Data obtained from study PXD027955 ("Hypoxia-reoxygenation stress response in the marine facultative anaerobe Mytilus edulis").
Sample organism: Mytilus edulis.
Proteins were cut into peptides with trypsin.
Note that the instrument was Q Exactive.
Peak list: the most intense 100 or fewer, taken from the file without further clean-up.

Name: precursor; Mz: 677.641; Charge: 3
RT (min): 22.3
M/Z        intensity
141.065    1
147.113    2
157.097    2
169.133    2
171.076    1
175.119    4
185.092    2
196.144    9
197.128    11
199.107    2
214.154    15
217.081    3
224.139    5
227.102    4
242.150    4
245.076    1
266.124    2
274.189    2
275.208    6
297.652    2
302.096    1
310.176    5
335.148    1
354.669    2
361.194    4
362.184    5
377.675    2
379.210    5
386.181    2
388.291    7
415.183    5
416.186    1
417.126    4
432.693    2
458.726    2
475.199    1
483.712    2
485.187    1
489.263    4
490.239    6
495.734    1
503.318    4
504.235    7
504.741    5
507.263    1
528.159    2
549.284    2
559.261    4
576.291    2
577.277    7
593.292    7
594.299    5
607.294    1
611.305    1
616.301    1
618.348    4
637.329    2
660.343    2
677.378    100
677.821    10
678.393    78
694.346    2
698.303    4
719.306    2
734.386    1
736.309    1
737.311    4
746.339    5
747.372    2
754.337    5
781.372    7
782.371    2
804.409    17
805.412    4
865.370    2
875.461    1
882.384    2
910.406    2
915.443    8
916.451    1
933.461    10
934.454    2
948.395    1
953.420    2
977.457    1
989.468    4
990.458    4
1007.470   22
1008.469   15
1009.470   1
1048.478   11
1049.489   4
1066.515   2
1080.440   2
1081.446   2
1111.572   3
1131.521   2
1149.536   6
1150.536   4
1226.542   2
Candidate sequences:
- QLHQSC(cam)QTDEGEDDLKK: almost certain, 99%
Modifications: carbamidomethylation on C6 | Calculated mass: 2029.9011 Da | Explained intensity: 34% | Bond coverage: 14 of 16 | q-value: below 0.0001 | Species: Mytilus edulis | Order not shown by the fragments: Q1-L2, G11-E12
What each peak is: 147.113 -> y1; 214.154 -> a2; 217.081 -> internal TD; 224.139 -> b2-H2O; 242.150 -> b2; 245.076 -> internal DE; 266.124 -> internal HQ; 275.208 -> y2; 297.652 -> b5²⁺; 302.096 -> internal DEG; 361.194 -> b3-H2O; 362.184 -> b3-NH3; 377.675 -> b6²⁺; 379.210 -> b3; 388.291 -> y3; 417.126 -> internal GEDD; 432.693 -> b7-H2O²⁺; 458.726 -> y8-NH3²⁺; 483.712 -> b8-NH3²⁺; 489.263 -> b4-H2O; 490.239 -> b4-NH3; 503.318 -> y4; 507.263 -> b4; 576.291 -> b5-H2O; 577.277 -> b5-NH3; 618.348 -> y5; 719.306 -> y12²⁺; 736.309 -> b6-H2O; 737.311 -> b6-NH3; 754.337 -> b6; 804.409 -> y7; 805.412 -> y7 iso1; 865.370 -> b7-NH3; 882.384 -> b7; 915.443 -> y8-H2O; 916.451 -> y8-H2O iso1; 933.461 -> y8; 1048.478 -> y9; 1049.489 -> y9 iso1; 1080.440 -> b9-H2O; 1081.446 -> b9-NH3; 1131.521 -> y10-H2O; 1149.536 -> y10; 1150.536 -> y10 iso1